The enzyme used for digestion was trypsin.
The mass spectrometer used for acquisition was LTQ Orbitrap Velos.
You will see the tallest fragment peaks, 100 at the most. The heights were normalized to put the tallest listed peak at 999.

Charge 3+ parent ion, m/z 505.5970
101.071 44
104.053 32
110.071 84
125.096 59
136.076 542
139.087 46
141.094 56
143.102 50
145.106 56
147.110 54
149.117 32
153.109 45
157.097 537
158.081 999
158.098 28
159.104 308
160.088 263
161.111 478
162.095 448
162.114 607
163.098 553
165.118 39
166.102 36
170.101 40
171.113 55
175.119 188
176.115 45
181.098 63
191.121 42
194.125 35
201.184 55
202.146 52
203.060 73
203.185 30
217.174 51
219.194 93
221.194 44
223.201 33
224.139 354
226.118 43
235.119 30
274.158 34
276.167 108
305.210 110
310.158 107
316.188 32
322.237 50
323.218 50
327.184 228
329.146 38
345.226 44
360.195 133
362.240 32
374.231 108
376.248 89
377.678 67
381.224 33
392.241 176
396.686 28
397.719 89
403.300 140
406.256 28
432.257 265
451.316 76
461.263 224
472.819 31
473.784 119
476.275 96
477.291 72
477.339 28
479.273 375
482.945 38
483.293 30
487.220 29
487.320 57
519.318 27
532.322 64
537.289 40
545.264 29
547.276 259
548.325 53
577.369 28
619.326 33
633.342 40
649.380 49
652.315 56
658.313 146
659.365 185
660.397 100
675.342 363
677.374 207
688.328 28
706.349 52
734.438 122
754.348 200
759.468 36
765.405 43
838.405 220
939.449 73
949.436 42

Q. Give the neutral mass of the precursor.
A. Using (m/z − 1.00728) × 3, the mass is 1513.769 Da.

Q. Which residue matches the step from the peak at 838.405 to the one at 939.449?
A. The gap equals 101.044 and corresponds to threonine (T), which has a residue mass of 101.048.

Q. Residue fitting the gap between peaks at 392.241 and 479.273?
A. The spacing of 87.032 matches serine (S), whose residue mass is 87.032.

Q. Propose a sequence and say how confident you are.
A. (itraq8)-SSPTYQDSGIR
Assignment confidence: 0.99

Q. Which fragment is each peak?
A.
175.12: y1
345.23: y3
432.26: y4
547.28: y5
675.34: y6
838.41: y7
939.45: y8
392.24: b1
479.27: b2
677.37: b4
658.31: y6-NH3
461.26: b2-H2O
659.37: b4-H2O
548.33: a3
649.38: a4
101.07: Imm-Q
136.08: Imm-Y
305.21: whole tag